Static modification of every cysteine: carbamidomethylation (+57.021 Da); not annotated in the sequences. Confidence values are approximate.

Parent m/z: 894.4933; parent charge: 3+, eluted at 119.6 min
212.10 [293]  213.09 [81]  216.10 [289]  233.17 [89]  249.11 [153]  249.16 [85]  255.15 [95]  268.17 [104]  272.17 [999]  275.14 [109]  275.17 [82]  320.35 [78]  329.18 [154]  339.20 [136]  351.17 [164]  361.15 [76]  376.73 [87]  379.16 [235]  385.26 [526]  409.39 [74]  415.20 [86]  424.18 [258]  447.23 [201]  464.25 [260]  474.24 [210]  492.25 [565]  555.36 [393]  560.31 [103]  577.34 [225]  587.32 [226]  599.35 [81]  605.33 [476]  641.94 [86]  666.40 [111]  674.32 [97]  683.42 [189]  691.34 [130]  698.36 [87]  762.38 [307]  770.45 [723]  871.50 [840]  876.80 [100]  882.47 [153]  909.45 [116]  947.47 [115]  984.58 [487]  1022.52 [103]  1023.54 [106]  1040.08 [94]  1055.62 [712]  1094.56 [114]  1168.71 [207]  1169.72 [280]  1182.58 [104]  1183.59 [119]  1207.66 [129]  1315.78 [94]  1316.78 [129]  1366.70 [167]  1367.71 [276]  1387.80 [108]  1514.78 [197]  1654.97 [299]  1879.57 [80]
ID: SGAYLLPNPDPGLAFLALTSQGLLPR
Match confidence: firm
Mods: none
Molecular formula: C124H197N31O35
Mass error: -0.3 ppm
Protein's organism: Chlamydomonas reinhardtii
Precursor neutral mass: 2680.458 Da
Order not shown by the fragments: S1-A3, P7-G12, L13-A14, G22-L23, P25-R26
Fragment assignments:
212.10 [293][int(PN)]  213.09 [81][int(PD)]  216.10 [289][b3+]  233.17 [89][?]  249.11 [153][?]  249.16 [85][?]  255.15 [95][y2-NH3+]  268.17 [104][int(PGL)]  272.17 [999][y2+]  275.14 [109][?]  275.17 [82][?]  320.35 [78][?]  329.18 [154][?]  339.20 [136][int(PGLA)]  351.17 [164][a4+]  361.15 [76][b4-H2O+]  376.73 [87][?]  379.16 [235][b4+]  385.26 [526][y3+]  409.39 [74][?]  415.20 [86][?]  424.18 [258][int(PNPD)]  447.23 [201][?]  464.25 [260][a5+]  474.24 [210][b5-H2O+]  492.25 [565][b5+]  555.36 [393][y5+]  560.31 [103][?]  577.34 [225][a6+]  587.32 [226][b6-H2O+]  599.35 [81][int(PGLAFL)]  605.33 [476][b6+]  641.94 [86][?]  666.40 [111][y6-NH3+]  674.32 [97][?]  683.42 [189][y6+]  691.34 [130][?]  698.36 [87][?]  762.38 [307][?]  770.45 [723][y7+]  871.50 [840][y8+]  876.80 [100][?]  882.47 [153][?]  909.45 [116][?]  947.47 [115][?]  984.58 [487][y9+]  1022.52 [103][?]  1023.54 [106][?]  1040.08 [94][?]  1055.62 [712][y10+]  1094.56 [114][?]  1168.71 [207][y11+]  1169.72 [280][y11+ iso1]  1182.58 [104][b12+]  1183.59 [119][b12+ iso1]  1207.66 [129][?]  1315.78 [94][y12+]  1316.78 [129][y12+ iso1]  1366.70 [167][b14+]  1367.71 [276][b14+ iso1]  1387.80 [108][?]  1514.78 [197][?]  1654.97 [299][?]  1879.57 [80][?]

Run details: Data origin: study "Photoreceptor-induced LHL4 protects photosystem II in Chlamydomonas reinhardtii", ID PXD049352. Organism of origin: Chlamydomonas reinhardtii. Mildly lysed cells crosslinked with DMTMM, thylakoids purified and separated by BN-PAGE; LHL4 bands excised, re-crosslinked, in-gel digested; 180 min LC gradient, Orbitrap Exploris 480, stepped HCD, charge 3-8. The protease here was trypsin. The measurements were made on Orbitrap Exploris 480.